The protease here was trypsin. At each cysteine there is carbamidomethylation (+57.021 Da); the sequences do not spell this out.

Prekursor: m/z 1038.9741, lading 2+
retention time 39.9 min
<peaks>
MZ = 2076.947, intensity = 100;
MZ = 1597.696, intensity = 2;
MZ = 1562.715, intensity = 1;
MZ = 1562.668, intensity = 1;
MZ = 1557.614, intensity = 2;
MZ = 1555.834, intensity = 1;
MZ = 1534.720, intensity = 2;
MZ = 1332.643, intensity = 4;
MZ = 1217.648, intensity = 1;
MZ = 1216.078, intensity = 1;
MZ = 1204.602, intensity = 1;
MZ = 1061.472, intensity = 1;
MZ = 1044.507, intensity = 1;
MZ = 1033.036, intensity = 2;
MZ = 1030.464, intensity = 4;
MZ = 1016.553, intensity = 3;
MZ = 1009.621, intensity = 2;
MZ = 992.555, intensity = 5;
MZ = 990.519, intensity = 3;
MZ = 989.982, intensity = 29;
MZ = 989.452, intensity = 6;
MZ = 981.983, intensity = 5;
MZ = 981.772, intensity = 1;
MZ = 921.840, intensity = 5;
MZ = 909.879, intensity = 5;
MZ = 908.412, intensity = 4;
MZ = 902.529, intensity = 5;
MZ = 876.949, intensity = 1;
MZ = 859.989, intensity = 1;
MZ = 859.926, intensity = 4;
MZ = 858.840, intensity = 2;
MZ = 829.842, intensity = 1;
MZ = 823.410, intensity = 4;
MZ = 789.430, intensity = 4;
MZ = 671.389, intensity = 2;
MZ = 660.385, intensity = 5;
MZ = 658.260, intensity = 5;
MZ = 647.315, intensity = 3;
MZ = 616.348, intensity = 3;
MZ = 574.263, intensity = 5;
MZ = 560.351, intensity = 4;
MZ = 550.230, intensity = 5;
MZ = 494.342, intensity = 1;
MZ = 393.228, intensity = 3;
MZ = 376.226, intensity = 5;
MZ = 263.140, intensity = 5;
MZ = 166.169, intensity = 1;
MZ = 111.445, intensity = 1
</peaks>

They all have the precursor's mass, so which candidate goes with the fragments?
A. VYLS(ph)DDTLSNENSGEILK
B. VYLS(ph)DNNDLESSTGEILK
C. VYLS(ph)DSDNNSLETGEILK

(C)
The matched b and y ions number 5 for A, 6 for B and 10 for C.

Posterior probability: 0.85
Also possible: VYLSDS(ph)DNNSLETGEILK, 0.10
Matched peaks under the best match:
- b2, 263.140
- b3, 376.226
- b6-98, 647.315
- b5, 658.260
- y6, 660.385
- y7, 789.430
- y8, 902.529
- y17^2, 989.452
- parent-98^2, 989.982
- parent-17^2, 1030.464
- y11, 1217.648
- y12, 1332.643
- y14, 1534.720
- b14-18, 1557.614
- parent, 2076.947